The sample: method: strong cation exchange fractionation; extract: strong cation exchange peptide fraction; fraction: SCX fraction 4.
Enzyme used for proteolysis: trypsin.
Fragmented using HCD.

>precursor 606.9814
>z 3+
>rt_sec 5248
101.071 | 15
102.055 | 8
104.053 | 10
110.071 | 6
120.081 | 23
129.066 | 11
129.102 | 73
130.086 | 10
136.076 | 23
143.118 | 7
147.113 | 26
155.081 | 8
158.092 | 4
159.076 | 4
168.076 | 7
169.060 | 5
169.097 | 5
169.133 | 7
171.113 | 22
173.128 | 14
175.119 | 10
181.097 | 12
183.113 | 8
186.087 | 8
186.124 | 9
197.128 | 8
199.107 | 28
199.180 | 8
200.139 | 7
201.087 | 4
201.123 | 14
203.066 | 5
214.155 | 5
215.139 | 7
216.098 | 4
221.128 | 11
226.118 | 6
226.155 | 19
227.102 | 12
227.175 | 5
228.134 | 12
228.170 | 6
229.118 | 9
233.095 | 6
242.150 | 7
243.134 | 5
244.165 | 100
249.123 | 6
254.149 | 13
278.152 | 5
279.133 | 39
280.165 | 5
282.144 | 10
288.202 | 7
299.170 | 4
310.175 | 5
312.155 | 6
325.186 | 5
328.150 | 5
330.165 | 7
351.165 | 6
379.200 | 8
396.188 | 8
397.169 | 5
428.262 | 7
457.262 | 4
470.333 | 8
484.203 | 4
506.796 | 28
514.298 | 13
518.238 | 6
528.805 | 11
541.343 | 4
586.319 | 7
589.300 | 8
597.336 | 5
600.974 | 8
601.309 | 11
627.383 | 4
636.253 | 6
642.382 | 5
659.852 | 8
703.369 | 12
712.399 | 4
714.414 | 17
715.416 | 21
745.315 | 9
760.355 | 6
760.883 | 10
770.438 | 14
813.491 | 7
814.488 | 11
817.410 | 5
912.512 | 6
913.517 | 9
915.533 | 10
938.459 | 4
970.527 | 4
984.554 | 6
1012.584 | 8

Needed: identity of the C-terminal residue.
Lysine, K.

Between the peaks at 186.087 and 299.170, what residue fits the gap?
That is a gap of 113.083, so it matches leucine or isoleucine (L/I) (residue mass 113.084).

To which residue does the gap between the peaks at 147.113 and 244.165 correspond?
gap=97.052; residue=proline (P); residue mass=97.053

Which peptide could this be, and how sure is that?
QGLDSFDTGKGAGDLLPK, probability 99%

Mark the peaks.
ion	m/z
y1	147.113
y2	244.165
y4	470.333
y6	642.382
y8	770.438
y11 2+	528.805
y12 2+	586.319
y13 2+	659.852
y14 2+	703.369
y15 2+	760.883
b2	186.087
b3	299.170
y1-H2O	129.102
y1-NH3	130.086
y2-H2O	226.155
b2-H2O	168.076
b2-NH3	169.060
b3-NH3	282.144
b4-H2O	396.188
b4-NH3	397.169
b5-NH3	484.203
b7-H2O	745.315
a1	101.071
a2	158.092
precursor-H2O 3+	600.974
precursor-NH3 3+	601.309
immonium F	120.081

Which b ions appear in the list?
b2 and b3.